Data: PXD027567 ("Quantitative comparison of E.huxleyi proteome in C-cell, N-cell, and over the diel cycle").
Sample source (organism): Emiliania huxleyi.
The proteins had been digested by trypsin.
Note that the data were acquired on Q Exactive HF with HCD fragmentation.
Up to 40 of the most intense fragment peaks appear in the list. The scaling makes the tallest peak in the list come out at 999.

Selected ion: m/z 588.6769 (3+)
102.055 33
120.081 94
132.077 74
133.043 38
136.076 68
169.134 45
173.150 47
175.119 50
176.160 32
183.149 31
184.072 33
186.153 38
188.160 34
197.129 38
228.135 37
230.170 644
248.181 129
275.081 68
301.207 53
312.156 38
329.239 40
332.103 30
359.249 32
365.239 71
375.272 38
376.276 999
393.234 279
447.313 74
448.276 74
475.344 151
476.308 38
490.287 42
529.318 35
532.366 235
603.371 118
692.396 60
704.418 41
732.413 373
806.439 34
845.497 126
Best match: (+229.16)-YPLEIINC(+57.02)GVK(+229.16) (confidence 99%)
Formula: C75[13C]8H136N16[15N]2O21S | Precursor error: +1.8 ppm | Backbone bonds with an ion: 10 of 10 | Measured neutral mass: 1763.009 Da
Peak assignments:
376.276  y1
230.170  cleaved tag
732.413  b4
393.234  b1
532.366  y3
475.344  y2
845.497  b5
603.371  b3
365.239  a1
275.081  internal-NC(+57.02)
136.076  immonium Y
692.396  y4
490.287  b2
704.418  a4
133.043  immonium C(cam)
228.135  internal-IN
806.439  y5
102.055  immonium E
359.249  y1-NH3
332.103  internal-NC(+57.02)G